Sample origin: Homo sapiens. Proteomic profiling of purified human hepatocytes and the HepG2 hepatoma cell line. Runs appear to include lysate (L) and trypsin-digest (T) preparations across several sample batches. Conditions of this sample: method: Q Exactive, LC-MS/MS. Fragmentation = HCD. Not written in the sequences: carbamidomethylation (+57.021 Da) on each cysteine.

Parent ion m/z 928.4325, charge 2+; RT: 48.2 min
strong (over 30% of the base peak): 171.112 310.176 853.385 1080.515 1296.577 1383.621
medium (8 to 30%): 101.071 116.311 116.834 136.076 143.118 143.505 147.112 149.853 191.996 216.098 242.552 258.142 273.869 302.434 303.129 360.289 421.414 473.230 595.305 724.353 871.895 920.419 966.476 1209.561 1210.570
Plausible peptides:
1. VASSQSSENLEEDAVYK (very strong, 99%)
Modified residues: none; Calculated monoisotopic mass: 1854.8483 Da; Error: +1.1 ppm; Cleavages seen: 12 of 16; From protein: Caspase-4 (CASP4, P49662); Location: 277-293; Neutral mass: 1854.850 Da; Residues whose order the peaks leave open: V1-A2, S4-Q5, D13-V15
Identified fragments: 147.112 y1+; 310.176 y2+; 595.305 y5+; 724.353 y6+; 853.385 y7+; 966.476 y8+; 1080.515 y9+; 1209.561 y10+; 1296.577 y11+; 1383.621 y12+; 171.112 b2+; 258.142 b3+; 473.230 b5+; 143.118 a2+; 216.098 int. SQ; 303.129 int. SSQ; 101.071 Q immonium; 136.076 Y immonium